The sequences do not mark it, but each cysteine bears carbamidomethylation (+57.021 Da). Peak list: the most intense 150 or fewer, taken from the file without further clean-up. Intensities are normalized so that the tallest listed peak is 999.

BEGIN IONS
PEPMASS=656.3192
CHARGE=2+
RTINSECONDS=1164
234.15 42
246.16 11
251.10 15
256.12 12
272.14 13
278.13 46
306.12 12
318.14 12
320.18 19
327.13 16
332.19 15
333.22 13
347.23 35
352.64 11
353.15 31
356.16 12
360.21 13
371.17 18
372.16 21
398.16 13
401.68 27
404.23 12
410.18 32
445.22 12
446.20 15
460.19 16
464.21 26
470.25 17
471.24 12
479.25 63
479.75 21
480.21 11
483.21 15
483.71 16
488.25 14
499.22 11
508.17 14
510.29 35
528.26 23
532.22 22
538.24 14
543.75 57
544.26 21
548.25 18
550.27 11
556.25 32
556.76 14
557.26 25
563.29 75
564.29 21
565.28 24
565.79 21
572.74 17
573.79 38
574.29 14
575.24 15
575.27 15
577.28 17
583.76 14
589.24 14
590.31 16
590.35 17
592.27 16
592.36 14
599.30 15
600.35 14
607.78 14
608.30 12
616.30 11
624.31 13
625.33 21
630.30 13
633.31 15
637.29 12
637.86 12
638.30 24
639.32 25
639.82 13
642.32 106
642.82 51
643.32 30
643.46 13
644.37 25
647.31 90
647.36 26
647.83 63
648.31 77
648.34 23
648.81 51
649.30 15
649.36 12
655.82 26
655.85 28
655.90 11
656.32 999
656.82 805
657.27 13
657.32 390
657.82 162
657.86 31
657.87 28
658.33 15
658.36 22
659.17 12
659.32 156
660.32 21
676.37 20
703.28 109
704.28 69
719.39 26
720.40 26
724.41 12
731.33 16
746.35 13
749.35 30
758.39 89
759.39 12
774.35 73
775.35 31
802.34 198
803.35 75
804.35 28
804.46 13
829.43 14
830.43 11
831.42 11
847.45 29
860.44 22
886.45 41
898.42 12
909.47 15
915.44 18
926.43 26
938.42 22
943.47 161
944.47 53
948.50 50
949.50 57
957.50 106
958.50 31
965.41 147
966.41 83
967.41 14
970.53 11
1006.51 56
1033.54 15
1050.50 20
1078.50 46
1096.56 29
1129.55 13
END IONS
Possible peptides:
- DYDNKIPYGAR: 0.90
Modifications: none
Elemental formula: C58H86N16O19
Precursor error: -1.3 ppm
Intensity explained: 39%
Bond coverage: 5 of 10
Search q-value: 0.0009
Measured neutral mass: 1310.624 Da
Fragment assignments:
246.16 y2
563.29 y5
676.37 y6
804.46 y7
1033.54 y9
508.17 b4
749.35 b6
731.33 b6-H2O
251.10 a2
647.31 precursor-H2O^2
656.32 precursor^2
656.82 precursor^2 isotope
657.32 precursor^2 2nd isotope
657.82 precursor^2 3rd isotope

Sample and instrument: Organism: Flavobacterium sp. F52. The sample: strain: DSM2064 (UW101); material: whole cells; medium: minimal A medium with xyloglucan. The proteins had been digested by trypsin. Spectrometer: Orbitrap Fusion.